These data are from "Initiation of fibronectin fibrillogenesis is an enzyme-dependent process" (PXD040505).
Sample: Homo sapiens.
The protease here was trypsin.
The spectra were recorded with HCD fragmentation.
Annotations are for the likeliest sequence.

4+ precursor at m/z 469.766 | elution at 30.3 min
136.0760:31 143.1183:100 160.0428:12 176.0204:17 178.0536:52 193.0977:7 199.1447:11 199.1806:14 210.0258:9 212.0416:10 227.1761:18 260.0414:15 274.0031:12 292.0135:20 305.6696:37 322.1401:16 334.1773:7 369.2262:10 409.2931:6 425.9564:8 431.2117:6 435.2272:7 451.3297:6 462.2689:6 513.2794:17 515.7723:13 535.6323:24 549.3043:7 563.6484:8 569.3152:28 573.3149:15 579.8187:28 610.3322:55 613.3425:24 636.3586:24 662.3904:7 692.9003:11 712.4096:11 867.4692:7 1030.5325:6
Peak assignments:
* 136.0760 = Y immonium
* 143.1183 = a1
* 199.1806 = internal II-CO
* 227.1761 = internal II
* 305.6696 = y6²⁺
* 322.1401 = internal TGY
* 334.1773 = internal GYI
* 369.2262 = y3
* 435.2272 = internal TGYI
* 462.2689 = y12³⁺
* 513.2794 = y5
* 515.7723 = y9²⁺
* 535.6323 = b14³⁺
* 549.3043 = internal KYEK
* 569.3152 = y15³⁺
* 579.8187 = y10²⁺
* 610.3322 = y6
* 636.3586 = y11²⁺
* 692.9003 = y12²⁺
* 867.4692 = y8
* 1030.5325 = y9
Suggested sequence: (cam)-ITGYIIKYEKPGSPPR - 65%
Measured neutral mass: 1875.035 Da